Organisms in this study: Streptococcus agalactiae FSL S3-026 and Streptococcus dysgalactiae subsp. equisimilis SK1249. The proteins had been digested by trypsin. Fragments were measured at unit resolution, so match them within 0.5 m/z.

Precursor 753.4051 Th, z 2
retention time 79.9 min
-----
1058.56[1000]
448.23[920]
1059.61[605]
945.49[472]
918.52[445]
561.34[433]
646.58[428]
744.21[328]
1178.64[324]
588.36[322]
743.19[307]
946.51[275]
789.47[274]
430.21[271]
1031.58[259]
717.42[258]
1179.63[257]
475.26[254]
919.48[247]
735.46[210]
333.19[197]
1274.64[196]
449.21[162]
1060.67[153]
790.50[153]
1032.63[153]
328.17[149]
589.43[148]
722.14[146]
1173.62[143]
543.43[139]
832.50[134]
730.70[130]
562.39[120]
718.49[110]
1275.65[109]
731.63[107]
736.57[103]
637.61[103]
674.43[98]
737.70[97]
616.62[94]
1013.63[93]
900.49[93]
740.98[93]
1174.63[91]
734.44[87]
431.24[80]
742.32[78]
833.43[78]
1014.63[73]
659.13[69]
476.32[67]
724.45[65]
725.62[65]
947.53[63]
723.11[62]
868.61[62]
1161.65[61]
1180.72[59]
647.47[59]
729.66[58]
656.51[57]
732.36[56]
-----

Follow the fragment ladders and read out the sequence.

Precursor m/z = 753.4051, charge = 2+, neutral mass = 1504.796 Da.

y series, reading in from the C-terminus, initial value water plus a proton (19.018):
y? 333.19: +314.17 = a gap that fits K/Q + W (order open)
y? 448.23: +115.04 = D
y? 561.34: +113.11 = L/I
y? 674.43: +113.09 = L/I
y? 789.47: +115.04 = D
y? 918.52: +129.05 = E
y? 1031.58: +113.06 = L/I
y? 1178.64: +147.06 = F
Delta (MH+ - last y): 327.16 = residues left unassigned

b series (read from the N-terminus; start 1.007, a proton):
b? 328.17: +327.16 = residues left unassigned
b? 475.26: +147.09 = F
b? 588.36: +113.10 = L/I
b? 717.42: +129.06 = E
b? 832.50: +115.08 = D
b? 945.49: +112.99 = L/I
b? 1058.56: +113.07 = L/I
b? 1173.62: +115.06 = D
b? 1274.64: +101.02 = T
Subtract the last b ion from the whole peptide (MH+, less water): 213.15 = a gap that fits G + R, or N + V (order open)

Result: [327.16 Da]FLEDLLDT[213.15 Da], incomplete where a mass is shown. L = Leu or Ile.

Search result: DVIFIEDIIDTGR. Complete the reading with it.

Gap 327.16 -> DVI (327.179)
Gap 213.15 -> GR (213.123)
Whole peptide: calculated 1504.777 Da, measured 1504.796.

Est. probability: 0.90
Explained peaks: 328.17: b3 | 333.19: y3 | 430.21: y4-H2O | 448.23: y4 | 449.21: y4+i | 475.26: b4 | 476.32: b4+i | 561.34: y5 | 562.39: y5+i | 588.36: b5 | 589.43: b5+i | 646.58: y11²⁺ | 656.51: y6-H2O | 674.43: y6 | 717.42: b6 | 718.49: b6+i | 744.21: p-H2O²⁺ | 789.47: y7 | 790.50: y7+i | 832.50: b7 | 833.43: b7+i | 900.49: y8-H2O | 918.52: y8 | 919.48: y8+i | 945.49: b8 | 946.51: b8+i | 1031.58: y9 | 1032.63: y9+i | 1058.56: b9 | 1059.61: b9+i | 1161.65: y10-NH3 | 1173.62: b10 | 1174.63: b10+i | 1178.64: y10 | 1179.63: y10+i | 1274.64: b11 | 1275.65: b11+i